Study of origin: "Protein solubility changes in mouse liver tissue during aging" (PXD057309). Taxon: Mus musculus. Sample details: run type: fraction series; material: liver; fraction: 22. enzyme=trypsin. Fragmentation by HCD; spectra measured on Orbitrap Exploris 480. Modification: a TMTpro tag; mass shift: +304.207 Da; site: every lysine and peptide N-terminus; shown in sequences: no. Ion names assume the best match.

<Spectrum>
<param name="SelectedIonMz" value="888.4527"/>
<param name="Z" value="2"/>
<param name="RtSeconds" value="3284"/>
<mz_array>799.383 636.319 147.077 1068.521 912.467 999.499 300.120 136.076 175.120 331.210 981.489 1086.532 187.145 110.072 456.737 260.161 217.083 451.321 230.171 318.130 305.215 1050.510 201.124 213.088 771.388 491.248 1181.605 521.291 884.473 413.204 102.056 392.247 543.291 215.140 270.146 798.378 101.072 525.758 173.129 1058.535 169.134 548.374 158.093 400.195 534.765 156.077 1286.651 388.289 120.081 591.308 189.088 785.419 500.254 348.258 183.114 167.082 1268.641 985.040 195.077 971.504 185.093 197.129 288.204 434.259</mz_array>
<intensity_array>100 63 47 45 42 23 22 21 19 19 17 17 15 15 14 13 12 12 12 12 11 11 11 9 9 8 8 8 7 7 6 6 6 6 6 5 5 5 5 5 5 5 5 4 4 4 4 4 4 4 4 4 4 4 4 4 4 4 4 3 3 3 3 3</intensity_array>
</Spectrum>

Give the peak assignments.
147.077 = y1 +Q, 260.161 = y2 +I, 392.247 = b1 +S, 521.291 = b2 +E, 636.319 = b3 +D, 799.383 = b4 +Y, 912.467 = b5 +L, 999.499 = b6 +S, 1086.532 = b7 +S, 1286.651 = b9 +IS, 981.489 = b6-H2O, 1068.521 = b7-H2O, 1181.605 = b8-H2O, 1268.641 = b9-H2O, 771.388 = a4, 884.473 = a5, 971.504 = a6, 1058.535 = a7, 173.129 = internal-LS-CO, 183.114 = internal-LS-H2O, 187.145 = internal-TI-CO, 189.088 = internal-SE-CO, 197.129 = internal-TI-H2O, 201.124 = internal-LS, 215.140 = internal-TI, 217.083 = internal-SE, 300.120 = internal-SET-H2O, 318.130 = internal-SET, 101.072 = immonium Q, 102.056 = immonium E, 136.076 = immonium Y, 305.215 = intact tag

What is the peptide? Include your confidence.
{"SEDYLSSISETIQ": "almost certain, 99%"}

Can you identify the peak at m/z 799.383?
The peak at m/z 799.383 is assigned to b4, which represents the first 4 residues (SEDY), charge 1+.

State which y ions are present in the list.
y1 and y2.

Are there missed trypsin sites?
Missed sites: 0.

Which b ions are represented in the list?
b1, b2, b3, b4, b5, b6, b7 and b9.